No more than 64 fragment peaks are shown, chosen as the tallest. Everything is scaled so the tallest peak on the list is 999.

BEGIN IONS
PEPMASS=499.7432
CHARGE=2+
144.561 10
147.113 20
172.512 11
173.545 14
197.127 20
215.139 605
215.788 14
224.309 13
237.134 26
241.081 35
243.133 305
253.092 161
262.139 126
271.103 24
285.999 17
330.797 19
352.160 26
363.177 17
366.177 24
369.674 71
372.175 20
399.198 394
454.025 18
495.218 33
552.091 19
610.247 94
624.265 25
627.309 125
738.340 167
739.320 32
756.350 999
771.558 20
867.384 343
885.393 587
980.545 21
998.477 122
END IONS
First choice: LEEEVHDK (prob. 99%)
Modified residues: none; Chemical formula: C42H67N11O17; Theoretical neutral mass: 997.4716 Da; Mass error: +0.2 ppm; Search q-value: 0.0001; Protein: Serine/threonine-protein kinase/endoribonuclease IRE2 (ERN2, Q76MJ5); Location: 744-751; Taxon: Homo sapiens; Observed mass: 997.472 Da; Residues the ladder does not order: E4-V5
Annotated peaks: y6+ (756.350); a2+ (215.139); y7+ (885.393); y3+ (399.198); y7-H2O+ (867.384); b2+ (243.133); y6-H2O+ (738.340); int HD (253.092); y2+ (262.139); y5+ (627.309); prec+ (998.477); y6-H2O++ (369.674); int EEVH (495.218); y6-NH3+ (739.320); int VH (237.134); int VHD (352.160); int EVH (366.177); b3+ (372.175); y1+ (147.113)

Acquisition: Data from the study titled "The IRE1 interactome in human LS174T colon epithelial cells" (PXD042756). Source species: Homo sapiens. Affinity purification mass spectrometry in LS174T colon epithelial cells compared interaction partners of FLAG-tagged IRE1beta and IRE1alpha against empty-vector control cells. Transgene expression was induced with doxycycline, with three pulldown repeats per condition. Experimental condition: strain: LS174T; material: colon epithelial cell line. The proteins underwent trypsin digestion. Measurements were performed with Q Exactive as the instrument. These are deconvoluted peaks, so an ion of higher charge, the precursor included, can appear at its 1+ m/z.